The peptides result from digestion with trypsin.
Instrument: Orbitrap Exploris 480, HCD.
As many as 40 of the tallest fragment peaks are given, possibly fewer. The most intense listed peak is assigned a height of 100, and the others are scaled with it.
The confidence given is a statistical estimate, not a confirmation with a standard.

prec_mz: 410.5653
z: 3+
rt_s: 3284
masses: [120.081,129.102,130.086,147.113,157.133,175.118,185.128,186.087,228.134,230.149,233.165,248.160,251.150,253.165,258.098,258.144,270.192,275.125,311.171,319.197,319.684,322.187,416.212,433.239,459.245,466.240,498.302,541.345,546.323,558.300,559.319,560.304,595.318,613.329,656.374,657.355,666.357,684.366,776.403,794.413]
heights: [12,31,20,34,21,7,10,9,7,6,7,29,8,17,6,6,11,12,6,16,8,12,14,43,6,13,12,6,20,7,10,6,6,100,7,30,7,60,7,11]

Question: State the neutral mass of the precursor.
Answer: 1228.674 Da = 3 × (m/z − 1.00728).

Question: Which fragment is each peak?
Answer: {"y1-H2O": 129.102, "y1-NH3": 130.086, "y1": 147.113, "int(AL-CO)": 157.133, "int(AL)": 185.128, "int(NA)": 186.087, "int(LN)": 228.134, "y2-H2O": 230.149, "y2": 248.160, "b2-NH3": 253.165, "b2": 270.192, "y3": 319.197, "y4-NH3": 416.212, "y4": 433.239, "b4": 498.302, "y5": 546.323, "b5-H2O": 595.318, "b5": 613.329, "a6": 656.374, "b6-H2O": 666.357, "b6": 684.366}

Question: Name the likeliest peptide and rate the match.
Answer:
- LRVEDALNATK [99%]

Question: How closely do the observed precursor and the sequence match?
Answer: The theoretical m/z is 410.5665, which gives an error of -2.8 ppm.

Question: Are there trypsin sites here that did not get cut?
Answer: Missed cleavages: 1; C-terminal to R2.